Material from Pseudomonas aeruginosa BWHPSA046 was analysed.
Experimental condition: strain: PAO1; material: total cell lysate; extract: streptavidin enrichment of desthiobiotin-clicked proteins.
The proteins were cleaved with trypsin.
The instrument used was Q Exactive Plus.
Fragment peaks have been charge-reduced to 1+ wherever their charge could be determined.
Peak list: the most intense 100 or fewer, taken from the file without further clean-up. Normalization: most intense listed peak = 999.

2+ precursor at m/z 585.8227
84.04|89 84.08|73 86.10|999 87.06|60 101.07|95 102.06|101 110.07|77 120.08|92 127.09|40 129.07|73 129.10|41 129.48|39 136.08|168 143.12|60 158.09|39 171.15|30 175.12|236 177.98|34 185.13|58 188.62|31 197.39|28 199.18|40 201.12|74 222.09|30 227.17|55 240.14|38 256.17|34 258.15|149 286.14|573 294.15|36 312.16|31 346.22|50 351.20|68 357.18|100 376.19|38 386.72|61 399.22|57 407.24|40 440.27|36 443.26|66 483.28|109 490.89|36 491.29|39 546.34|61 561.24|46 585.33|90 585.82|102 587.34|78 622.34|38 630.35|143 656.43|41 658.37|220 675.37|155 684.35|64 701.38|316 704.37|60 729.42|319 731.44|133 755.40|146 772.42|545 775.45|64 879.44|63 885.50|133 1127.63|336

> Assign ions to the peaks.
y1 +R at 175.12 | y2 +K(+43.01) at 346.22 | y3 +H at 483.28 | y4 +F at 630.35 | y5 +A at 701.38 | y5^2 at 351.20 | y6 +A at 772.42 | y6^2 at 386.72 | y7 +L at 885.50 | y7^2 at 443.26 | b3 +GDL at 286.14 | b4 +L at 399.22 | y1-17 at 158.09 | y5-17 at 684.35 | y6-17 at 755.40 | y8-17^2 at 491.29 | a3 at 258.15 | precursor^2 at 585.82 | int LA at 185.13 | int LL-28 at 199.18 | int LL at 227.17 | int LAA at 256.17 | L/I immonium at 86.10 | H immonium at 110.07 | F immonium at 120.08

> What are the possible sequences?
GDLLAAFHK(+43.01)R
ID confidence: 90%

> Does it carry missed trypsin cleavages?
Zero.